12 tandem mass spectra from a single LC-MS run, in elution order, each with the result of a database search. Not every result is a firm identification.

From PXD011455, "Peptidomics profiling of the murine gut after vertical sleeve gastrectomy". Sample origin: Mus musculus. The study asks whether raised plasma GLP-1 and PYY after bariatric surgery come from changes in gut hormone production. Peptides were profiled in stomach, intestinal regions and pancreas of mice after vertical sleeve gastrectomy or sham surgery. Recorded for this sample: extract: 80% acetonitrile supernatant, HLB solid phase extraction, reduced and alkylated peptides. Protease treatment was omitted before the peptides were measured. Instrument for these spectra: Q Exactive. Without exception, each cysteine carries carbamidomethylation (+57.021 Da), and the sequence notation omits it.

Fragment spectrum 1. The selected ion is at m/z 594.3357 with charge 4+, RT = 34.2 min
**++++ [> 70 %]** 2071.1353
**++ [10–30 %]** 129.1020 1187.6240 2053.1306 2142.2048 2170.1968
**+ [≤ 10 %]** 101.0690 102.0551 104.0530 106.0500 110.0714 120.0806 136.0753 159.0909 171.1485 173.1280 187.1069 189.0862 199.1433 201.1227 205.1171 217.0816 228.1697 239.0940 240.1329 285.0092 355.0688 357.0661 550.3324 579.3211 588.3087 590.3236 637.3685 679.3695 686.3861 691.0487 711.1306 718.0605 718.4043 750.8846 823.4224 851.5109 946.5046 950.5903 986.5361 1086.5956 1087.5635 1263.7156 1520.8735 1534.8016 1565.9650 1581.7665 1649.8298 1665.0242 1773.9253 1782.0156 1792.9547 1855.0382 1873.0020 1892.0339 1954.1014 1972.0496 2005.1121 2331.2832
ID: VVVKKIETRDGKLVSESSDVVS
Certainty: 0.90
Also possible: none found
Mods: none; Mass error: +0.9 ppm; Intensity explained: 56%; Bonds covered: 5 of 21; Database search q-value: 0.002; Protein: Keratin, type II cytoskeletal 8 (Krt8, P11679); Organism: Mus musculus
Peak identities:
- 102.06: E immonium
- 106.05: y1+
- 171.15: a2+
- 187.11: y2-H2O+
- 189.09: int SE-CO
- 199.14: b2+
- 205.12: y2+
- 217.08: int SE
- 228.17: int VK
- 691.05: b19+++
- 1565.97: b14+
- 2053.13: b19-H2O+
- 2071.14: b19+
- 2142.20: a20+
- 2170.20: b20+

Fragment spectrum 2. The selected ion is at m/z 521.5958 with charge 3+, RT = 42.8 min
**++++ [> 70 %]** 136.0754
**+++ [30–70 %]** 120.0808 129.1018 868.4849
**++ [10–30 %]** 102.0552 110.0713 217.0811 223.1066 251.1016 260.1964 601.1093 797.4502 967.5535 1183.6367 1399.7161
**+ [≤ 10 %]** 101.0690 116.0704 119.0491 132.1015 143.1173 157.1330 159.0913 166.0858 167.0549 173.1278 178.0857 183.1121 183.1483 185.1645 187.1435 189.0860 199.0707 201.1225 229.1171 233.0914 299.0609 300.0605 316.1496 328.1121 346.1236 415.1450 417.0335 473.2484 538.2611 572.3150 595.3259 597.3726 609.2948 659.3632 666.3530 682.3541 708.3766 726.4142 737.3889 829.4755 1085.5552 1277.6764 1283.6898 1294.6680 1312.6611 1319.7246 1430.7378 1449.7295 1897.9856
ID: YSESEVAAESHLKL
Certainty: 0.99
Also possible: none found
Mods: none; Mass error: +2.0 ppm; Intensity explained: 58%; Bonds covered: 11 of 13; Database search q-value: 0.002; Protein: Protein disulfide-isomerase A5 (Pdia5, Q921X9); Organism: Mus musculus
Peak identities:
- 102.06: E immonium
- 110.07: H immonium
- 132.10: y1+
- 136.08: Y immonium
- 187.14: y3++
- 189.09: int SE-CO
- 199.07: int SE-H2O
- 201.12: int EV-CO
- 217.08: int SE
- 223.11: a2+
- 229.12: int EV
- 233.09: b2-H2O+
- 251.10: b2+
- 260.20: y2+
- 316.15: int SEV
- 328.11: int ESE-H2O
- 346.12: int ESE
- 597.37: y5+
- 726.41: y6+
- 797.45: y7+
- 868.48: y8+
- 967.55: y9+
- 1183.64: y11+
- 1294.67: y12-H2O+
- 1312.66: y12+
- 1399.72: y13+

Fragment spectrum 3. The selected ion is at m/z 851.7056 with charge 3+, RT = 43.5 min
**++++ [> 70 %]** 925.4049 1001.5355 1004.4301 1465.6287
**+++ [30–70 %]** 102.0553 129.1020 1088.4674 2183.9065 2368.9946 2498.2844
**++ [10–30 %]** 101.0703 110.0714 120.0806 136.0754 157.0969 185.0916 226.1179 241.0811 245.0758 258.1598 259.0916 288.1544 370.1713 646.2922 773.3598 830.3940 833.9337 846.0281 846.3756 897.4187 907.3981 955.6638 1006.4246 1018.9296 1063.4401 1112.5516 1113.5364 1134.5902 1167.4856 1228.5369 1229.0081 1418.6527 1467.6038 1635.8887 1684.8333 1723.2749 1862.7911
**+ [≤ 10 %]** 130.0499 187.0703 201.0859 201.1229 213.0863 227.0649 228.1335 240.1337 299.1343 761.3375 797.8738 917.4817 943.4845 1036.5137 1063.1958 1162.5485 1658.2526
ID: PSGQFSSPHYPSNYPNNARCSW
Certainty: 0.90
Also possible: none found
Mods: only the fixed ones; Mass error: +0.9 ppm; Intensity explained: 46%; Bonds covered: 10 of 21; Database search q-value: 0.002; Protein: Scavenger receptor cysteine-rich domain-containing protein DMBT1 (Dmbt1, Q60997); Organism: Mus musculus
Peak identities:
- 101.07: Q immonium
- 110.07: H immonium
- 120.08: F immonium
- 136.08: Y immonium
- 157.10: a2+
- 185.09: b2+
- 299.13: int PSN
- 370.17: b4+
- 846.03: prec-NH3+++
- 897.42: a9+
- 907.40: y7+
- 925.40: b9+
- 1004.43: y8+
- 1018.93: y17++
- 1088.47: b10+
- 1167.49: y9+
- 1228.54: y21++
- 1465.63: y12+
- 1862.79: y15+
- 2183.91: y18+
- 2368.99: y20+

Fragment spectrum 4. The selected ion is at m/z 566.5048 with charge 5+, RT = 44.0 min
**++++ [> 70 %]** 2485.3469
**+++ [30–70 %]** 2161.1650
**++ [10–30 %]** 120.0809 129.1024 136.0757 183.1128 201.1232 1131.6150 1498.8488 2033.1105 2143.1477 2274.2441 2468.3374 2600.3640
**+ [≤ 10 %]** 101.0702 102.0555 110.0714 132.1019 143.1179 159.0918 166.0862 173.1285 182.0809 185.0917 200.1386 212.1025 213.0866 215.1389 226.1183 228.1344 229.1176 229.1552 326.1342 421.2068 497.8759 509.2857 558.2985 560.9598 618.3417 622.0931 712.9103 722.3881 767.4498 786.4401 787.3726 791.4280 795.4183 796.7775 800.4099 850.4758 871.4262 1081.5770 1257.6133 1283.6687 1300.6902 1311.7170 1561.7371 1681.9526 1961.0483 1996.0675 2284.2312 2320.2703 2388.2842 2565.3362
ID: EVDPNIQAVRTQEKEQIKSLNNKF
Certainty: 0.90
Also possible: none found
Mods: none; Mass error: +1.7 ppm; Intensity explained: 59%; Bonds covered: 9 of 23; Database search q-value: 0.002; Protein: Keratin, type II cytoskeletal 8 (Krt8, P11679); Organism: Mus musculus
Peak identities:
- 101.07: Q immonium
- 102.06: a1+
- 120.08: F immonium
- 166.09: y1+
- 185.09: int DP-CO
- 200.14: int NI-CO
- 201.12: a2+
- 212.10: int PN
- 213.09: int DP
- 228.13: int NI
- 229.12: b2+
- 326.13: b3-H2O+
- 497.88: y21^5
- 722.39: y6+
- 796.78: y20+++
- 850.48: y7+
- 1300.69: y22++
- 2033.11: y17+
- 2143.15: y18-H2O+
- 2161.17: y18+
- 2274.24: y19+
- 2388.28: y20+
- 2468.34: y21-NH3+
- 2485.35: y21+
- 2600.36: y22+

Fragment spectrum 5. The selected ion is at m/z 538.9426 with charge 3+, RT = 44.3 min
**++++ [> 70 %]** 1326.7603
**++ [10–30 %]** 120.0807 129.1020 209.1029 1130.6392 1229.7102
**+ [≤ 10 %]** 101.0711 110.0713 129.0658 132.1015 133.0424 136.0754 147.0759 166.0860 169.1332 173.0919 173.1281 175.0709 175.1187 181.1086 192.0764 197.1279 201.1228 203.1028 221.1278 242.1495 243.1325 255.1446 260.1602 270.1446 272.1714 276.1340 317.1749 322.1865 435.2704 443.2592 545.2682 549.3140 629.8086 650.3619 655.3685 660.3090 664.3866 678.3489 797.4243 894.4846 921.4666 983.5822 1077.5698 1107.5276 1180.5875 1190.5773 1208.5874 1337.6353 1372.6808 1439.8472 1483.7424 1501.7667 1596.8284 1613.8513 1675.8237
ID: AHLINEKDGETFQL
Certainty: 0.99
Also possible: none found
Mods: none; Mass error: +0.6 ppm; Intensity explained: 30%; Bonds covered: 8 of 13; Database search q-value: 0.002
Peak identities:
- 101.07: Q immonium
- 110.07: H immonium
- 120.08: F immonium
- 132.10: y1+
- 181.11: a2+
- 209.10: b2+
- 242.15: y2-H2O+
- 243.13: y2-NH3+
- 260.16: y2+
- 322.19: b3+
- 435.27: b4+
- 545.27: b10-H2O++
- 549.31: b5+
- 650.36: a6+
- 678.35: b6+
- 1180.59: a11+
- 1190.58: b11-H2O+
- 1208.59: b11+
- 1337.64: b12-H2O+

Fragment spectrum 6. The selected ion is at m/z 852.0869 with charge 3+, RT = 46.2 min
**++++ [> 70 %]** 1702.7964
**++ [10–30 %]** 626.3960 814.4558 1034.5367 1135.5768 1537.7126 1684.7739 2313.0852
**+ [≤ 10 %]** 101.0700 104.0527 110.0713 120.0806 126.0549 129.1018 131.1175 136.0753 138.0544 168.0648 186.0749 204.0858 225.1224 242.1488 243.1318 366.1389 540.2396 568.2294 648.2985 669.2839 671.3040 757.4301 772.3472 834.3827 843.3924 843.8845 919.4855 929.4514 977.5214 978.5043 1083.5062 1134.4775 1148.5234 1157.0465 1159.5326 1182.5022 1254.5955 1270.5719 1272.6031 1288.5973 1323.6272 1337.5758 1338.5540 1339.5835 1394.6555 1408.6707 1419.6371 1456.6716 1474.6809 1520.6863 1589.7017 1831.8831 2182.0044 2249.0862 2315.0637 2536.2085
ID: LQMGTNRGASQAGM(+15.99)TGYGMPRQIL
Certainty: 0.55
Also possible: LQM(+15.99)GTNRGASQAGMTGYGMPRQIL - 0.35
Protein: Transgelin-2 (Tagln2, Q9WVA4); Organism: Mus musculus
Peak identities (first sequence):
- 101.07: Q immonium
- 104.05: M immonium
- 136.08: Y immonium
- 225.12: b2-NH3+
- 242.15: b2+
- 626.40: y5+
- 757.43: y6+
- 814.46: y7+
- 929.45: b9+
- 977.52: y8+
- 1034.54: y9+
- 1135.58: y10+
- 1148.52: y22-NH3++
- 1157.05: y22++
- 1254.60: b13-H2O+
- 1272.60: b13+
- 1419.64: b14+
- 1520.69: b15+
- 2182.00: b21+
- 2249.09: y22-CH4SO+
- 2313.09: y22+

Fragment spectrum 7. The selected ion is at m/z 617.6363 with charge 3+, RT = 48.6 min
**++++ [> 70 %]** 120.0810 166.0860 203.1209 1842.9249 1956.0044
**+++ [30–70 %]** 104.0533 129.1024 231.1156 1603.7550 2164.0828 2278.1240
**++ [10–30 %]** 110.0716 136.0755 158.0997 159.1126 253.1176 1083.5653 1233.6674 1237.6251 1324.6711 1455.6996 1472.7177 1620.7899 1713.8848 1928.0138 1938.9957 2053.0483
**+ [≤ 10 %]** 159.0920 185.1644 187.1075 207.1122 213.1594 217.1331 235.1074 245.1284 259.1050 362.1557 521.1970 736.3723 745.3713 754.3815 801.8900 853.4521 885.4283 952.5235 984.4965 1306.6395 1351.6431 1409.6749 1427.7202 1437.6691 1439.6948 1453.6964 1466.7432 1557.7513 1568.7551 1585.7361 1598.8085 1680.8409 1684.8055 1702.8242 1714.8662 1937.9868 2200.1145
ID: MVMPEHYKVVVNGNSF
Certainty: 0.90
Also possible: none found
Mods: none; Mass error: +0.8 ppm; Intensity explained: 45%; Bonds covered: 6 of 15; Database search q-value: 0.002; Protein: Galectin-4 (Lgals4, Q8K419); Organism: Mus musculus
Peak identities:
- 104.05: M immonium
- 110.07: H immonium
- 120.08: F immonium
- 136.08: Y immonium
- 166.09: y1+
- 203.12: a2+
- 231.12: b2+
- 235.11: y2-H2O+
- 253.12: y2+
- 259.11: int GNS
- 362.16: b3+
- 521.20: y5-NH3+
- 736.37: y7+
- 745.37: y13++
- 754.38: int PEHYKV
- 801.89: y14-H2O++
- 1427.72: b12+
- 1466.74: b13-H2O+
- 1472.72: y13-NH3+
- 1598.81: b14+
- 1603.76: y14-NH3+
- 1620.79: y14+
- 1702.82: y15-NH3+

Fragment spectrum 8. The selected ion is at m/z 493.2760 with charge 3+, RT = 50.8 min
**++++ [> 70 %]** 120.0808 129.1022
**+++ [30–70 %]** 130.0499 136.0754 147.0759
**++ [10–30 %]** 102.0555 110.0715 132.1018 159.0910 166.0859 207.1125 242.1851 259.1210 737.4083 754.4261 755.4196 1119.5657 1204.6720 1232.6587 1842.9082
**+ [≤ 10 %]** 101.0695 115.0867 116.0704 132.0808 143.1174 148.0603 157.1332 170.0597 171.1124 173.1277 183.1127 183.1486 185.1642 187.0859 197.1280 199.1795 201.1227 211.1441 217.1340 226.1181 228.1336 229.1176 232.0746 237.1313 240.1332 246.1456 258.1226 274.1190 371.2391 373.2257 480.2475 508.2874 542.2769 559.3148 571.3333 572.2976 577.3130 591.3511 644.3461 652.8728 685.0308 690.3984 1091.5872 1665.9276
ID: LKMFGIDKDAIVQ
Certainty: 0.98
Also possible: none found
Mods: none; Mass error: +3.5 ppm; Intensity explained: 36%; Bonds covered: 6 of 12; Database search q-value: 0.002; Protein: Transketolase (Tkt, P40142); Organism: Mus musculus
Peak identities:
- 101.07: Q immonium
- 120.08: F immonium
- 130.05: y1-NH3+
- 147.08: y1+
- 228.13: y2-H2O+
- 229.12: y2-NH3+
- 242.19: b2+
- 246.15: y2+
- 373.23: b3+
- 577.31: b5+
- 690.40: b6+
- 1204.67: a11+
- 1232.66: b11+

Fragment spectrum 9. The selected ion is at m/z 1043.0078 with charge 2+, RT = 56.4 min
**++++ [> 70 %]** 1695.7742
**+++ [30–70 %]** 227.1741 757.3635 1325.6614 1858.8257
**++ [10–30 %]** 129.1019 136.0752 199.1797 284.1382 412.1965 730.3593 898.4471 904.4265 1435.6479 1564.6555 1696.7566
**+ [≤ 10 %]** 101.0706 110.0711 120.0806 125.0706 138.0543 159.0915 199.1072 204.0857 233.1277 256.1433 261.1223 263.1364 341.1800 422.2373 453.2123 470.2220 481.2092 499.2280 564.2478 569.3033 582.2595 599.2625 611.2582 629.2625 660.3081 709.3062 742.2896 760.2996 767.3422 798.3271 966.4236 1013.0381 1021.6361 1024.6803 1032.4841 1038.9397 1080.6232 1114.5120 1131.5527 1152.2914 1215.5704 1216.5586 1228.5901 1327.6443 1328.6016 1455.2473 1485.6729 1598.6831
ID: LLYPYGYTSEPAPDKEEL
Certainty: 0.90
Also possible: none found
Mods: none; Mass error: +1.0 ppm; Intensity explained: 48%; Bonds covered: 7 of 17; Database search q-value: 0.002; Protein: Carboxypeptidase A1 (Cpa1, Q7TPZ8); Organism: Mus musculus
Peak identities:
- 136.08: Y immonium
- 199.18: a2+
- 227.17: b2+
- 233.13: int YP-CO
- 261.12: int YP
- 341.18: int PDK
- 470.22: int PDKE
- 481.21: int YPYG
- 599.26: int PDKEE
- 730.36: y6+
- 898.45: y8+
- 904.43: b16-NH3++
- 1114.51: y10+
- 1215.57: y11+
- 1435.65: y13+
- 1695.77: y15+
- 1858.83: y16+

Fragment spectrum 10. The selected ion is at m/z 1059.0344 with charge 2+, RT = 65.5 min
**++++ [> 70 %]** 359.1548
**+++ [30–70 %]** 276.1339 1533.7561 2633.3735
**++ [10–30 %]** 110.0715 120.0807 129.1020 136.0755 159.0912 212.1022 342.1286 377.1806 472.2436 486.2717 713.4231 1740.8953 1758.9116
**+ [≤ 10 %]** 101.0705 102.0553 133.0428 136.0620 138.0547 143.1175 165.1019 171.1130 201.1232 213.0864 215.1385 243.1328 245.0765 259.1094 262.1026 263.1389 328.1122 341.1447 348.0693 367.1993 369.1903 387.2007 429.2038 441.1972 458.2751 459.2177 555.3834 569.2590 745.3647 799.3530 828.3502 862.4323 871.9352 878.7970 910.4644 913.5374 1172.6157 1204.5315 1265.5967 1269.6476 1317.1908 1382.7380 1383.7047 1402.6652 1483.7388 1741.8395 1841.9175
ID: FQTPDDLQCVSIKLLPNE
Certainty: 0.90
Also possible: none found
Mods: only the fixed ones; Mass error: +1.5 ppm; Intensity explained: 55%; Bonds covered: 8 of 17; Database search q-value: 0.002; Protein: Kallikrein 1-related peptidase b11 (Klk1b11, P15946); Organism: Mus musculus
Peak identities:
- 101.07: Q immonium
- 102.06: E immonium
- 120.08: F immonium
- 133.04: C(cam) immonium
- 201.12: int SI
- 212.10: int PN
- 213.09: int PD
- 245.08: y2-NH3+
- 259.11: b2-NH3+
- 262.10: y2+
- 276.13: b2+
- 328.11: int PDD
- 341.14: y3-H2O+
- 342.13: y3-NH3+
- 359.15: y3+
- 377.18: b3+
- 441.20: int PDDL
- 472.24: y4+
- 569.26: int PDDLQ
- 713.42: y6+
- 799.35: b7-H2O+
- 862.43: y15-NH3++
- 913.54: y8+
- 1172.62: y10+
- 1204.53: b10+
- 1740.90: y15+
- 1758.91: b15+
- 1841.92: y16+

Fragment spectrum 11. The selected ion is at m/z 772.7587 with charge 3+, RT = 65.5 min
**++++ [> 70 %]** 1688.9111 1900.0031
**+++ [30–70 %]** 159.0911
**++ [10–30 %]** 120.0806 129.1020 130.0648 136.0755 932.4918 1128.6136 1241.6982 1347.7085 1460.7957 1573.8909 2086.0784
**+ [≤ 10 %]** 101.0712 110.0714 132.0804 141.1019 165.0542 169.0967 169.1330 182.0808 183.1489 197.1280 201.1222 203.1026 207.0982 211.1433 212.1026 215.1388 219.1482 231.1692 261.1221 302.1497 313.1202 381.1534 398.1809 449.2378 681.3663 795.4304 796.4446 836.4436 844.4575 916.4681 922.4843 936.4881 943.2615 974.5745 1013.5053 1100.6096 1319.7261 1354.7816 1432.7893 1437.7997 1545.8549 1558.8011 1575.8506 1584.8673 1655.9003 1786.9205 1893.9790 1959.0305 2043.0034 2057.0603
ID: VLRSNKYICGGVLLDPNWVL
Certainty: 0.90
Also possible: none found
Mods: only the fixed ones; Mass error: +3.6 ppm; Intensity explained: 58%; Bonds covered: 7 of 19; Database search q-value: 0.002
Peak identities:
- 136.08: Y immonium
- 159.09: W immonium
- 212.10: int PN
- 231.17: y2+
- 398.18: int PNW
- 836.44: b15-NH3++
- 844.46: b7-NH3+
- 974.57: b8+
- 1319.73: a12+
- 1347.71: b12+
- 1460.80: b13+
- 1573.89: b14+
- 1688.91: b15+
- 1900.00: b17+
- 2086.08: b18+

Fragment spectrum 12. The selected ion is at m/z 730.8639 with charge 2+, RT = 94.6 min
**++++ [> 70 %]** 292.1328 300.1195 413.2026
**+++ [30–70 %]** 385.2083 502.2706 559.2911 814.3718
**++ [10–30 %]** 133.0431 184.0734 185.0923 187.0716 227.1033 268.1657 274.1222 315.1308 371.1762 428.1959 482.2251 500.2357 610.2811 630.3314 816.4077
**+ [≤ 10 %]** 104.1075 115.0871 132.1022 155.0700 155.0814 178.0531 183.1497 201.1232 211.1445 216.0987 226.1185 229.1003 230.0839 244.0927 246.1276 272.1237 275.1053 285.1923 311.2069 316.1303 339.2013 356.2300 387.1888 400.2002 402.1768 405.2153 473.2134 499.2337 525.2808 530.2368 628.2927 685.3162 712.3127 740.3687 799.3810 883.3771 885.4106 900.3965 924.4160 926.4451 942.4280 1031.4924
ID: AISGDADSPAKRLC
Certainty: 0.35
Also possible: none found
Peak identities:
- 133.04: C(cam) immonium
- 244.09: int GDA
- 274.12: y2-H2O+
- 292.13: y2+
- 300.12: int DSP
- 559.29: y4-NH3+
- 630.33: y5-NH3+
- 814.37: b9+
- 885.41: b10+